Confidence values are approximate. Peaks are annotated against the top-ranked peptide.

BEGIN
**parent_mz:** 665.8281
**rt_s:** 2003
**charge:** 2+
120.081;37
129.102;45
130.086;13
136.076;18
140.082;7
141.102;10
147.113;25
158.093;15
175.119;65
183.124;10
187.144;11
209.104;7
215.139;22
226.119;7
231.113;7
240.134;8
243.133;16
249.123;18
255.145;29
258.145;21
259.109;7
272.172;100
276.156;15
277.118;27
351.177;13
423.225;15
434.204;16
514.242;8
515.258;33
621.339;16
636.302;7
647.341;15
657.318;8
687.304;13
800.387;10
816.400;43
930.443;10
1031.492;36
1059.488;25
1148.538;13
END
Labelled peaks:
ion	m/z
Imm-Y	136.076
y1-NH3	158.093
y1	175.119
b1	183.124
y2-NH3	255.145
y2	272.172
b4-NH3	351.177
b5-NH3	514.242
y4	515.258
p-NH3(2+)	657.318
y6	687.304
y7	800.387
b8	816.400
b9	930.443
a10	1031.492
b10	1059.488
y11	1148.538
Suggested sequence: [+26.0157]-RGAGYLGDNEPR, good
Modifications: an acetaldehyde adduct on the N-terminus | Precursor mass error: -0.7 ppm | Bond coverage: 7 of 11 | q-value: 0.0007 | Source protein: ATP-dependent zinc metalloprotease FtsH (ftsH, Q73QH3) | Organism: Treponema denticola | Stretches of unproven order: G2-Y5, G7-D8

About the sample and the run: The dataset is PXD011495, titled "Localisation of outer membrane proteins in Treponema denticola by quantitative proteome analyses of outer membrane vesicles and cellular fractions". The sample is from Treponema denticola ATCC 35405. Conditions of this sample: strain: ATCC 35405. The digesting enzyme was trypsin. The instrument in this experiment was Q Exactive; ions were fragmented by HCD.